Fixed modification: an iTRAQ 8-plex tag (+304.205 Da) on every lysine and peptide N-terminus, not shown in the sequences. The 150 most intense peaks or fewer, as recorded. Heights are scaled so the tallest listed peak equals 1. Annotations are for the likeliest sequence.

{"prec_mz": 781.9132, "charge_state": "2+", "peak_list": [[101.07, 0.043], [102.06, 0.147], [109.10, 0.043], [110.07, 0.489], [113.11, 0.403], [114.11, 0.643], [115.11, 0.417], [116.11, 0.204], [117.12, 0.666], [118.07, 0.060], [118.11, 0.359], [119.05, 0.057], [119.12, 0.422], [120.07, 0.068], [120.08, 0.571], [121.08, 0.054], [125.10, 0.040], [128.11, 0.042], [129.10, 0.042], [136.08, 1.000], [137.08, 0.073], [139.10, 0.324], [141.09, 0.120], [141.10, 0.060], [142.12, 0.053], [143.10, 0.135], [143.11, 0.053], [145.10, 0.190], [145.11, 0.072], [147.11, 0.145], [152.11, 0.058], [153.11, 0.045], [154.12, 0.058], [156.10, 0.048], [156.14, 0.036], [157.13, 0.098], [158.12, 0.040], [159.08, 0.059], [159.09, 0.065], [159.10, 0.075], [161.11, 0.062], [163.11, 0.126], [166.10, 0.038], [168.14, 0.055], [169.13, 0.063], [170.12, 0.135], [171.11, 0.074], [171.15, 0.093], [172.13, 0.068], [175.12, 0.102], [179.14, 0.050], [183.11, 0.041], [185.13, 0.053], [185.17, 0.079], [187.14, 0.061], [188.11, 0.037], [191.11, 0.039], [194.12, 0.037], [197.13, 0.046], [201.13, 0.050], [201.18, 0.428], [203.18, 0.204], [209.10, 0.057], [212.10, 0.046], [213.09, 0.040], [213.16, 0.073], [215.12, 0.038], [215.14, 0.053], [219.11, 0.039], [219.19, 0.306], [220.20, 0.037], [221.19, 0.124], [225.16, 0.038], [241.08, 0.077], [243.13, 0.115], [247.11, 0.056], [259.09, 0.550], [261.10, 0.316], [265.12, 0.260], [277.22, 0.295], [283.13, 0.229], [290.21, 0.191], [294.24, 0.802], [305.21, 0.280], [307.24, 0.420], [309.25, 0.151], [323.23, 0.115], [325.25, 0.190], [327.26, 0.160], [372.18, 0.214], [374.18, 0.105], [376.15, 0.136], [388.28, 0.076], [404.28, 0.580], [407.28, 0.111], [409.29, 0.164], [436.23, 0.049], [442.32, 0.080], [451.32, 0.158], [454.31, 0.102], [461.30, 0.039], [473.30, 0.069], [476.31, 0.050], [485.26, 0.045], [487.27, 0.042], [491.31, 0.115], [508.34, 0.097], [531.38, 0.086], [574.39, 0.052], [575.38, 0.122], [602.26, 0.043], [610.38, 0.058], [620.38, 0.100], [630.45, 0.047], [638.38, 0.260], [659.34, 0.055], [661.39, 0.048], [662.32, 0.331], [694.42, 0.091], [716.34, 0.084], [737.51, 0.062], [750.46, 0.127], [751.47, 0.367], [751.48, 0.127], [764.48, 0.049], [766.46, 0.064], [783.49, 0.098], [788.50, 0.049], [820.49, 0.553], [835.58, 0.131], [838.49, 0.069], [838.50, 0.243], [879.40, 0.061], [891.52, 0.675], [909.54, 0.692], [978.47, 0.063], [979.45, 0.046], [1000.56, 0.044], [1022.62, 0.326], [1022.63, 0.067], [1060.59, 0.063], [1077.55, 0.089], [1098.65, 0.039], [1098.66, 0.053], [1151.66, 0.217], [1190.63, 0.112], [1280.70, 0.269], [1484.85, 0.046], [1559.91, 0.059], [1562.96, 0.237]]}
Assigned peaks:
mz,ion
283.13,y2
404.28,b1
491.31,b2
638.38,b3
751.47,b4
838.49,b5
909.54,b6
1022.62,b7
1151.66,b8
1280.70,b9
102.06,y1-18
265.12,y2-18
473.30,b2-18
620.38,b3-18
820.49,b5-18
891.52,b6-18
610.38,a3
372.18,internal-LEE
136.08,imm. Y
305.21,whole tag
113.11,tag reporter
114.11,tag reporter
115.11,tag reporter
116.11,tag reporter
117.12,tag reporter
118.11,tag reporter
119.12,tag reporter
137.08,imm. Y M+1
Hits:
- VSFLSALEEYT 0.99
Calculated mass: 1561.8182 Da
Error: -4.1 ppm
Explained intensity: 42%
Species: Homo sapiens
Neutral mass: 1561.812 Da

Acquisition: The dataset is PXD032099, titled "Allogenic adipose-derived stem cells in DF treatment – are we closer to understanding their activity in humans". The origin of the sample is Homo sapiens. Recorded for this sample: material: wound scraping; clinical group: neuropathic diabetic foot ulcer. Digestion protease: trypsin. Spectra were acquired on Q Exactive. Fragment peaks have been charge-reduced to 1+ wherever their charge could be determined.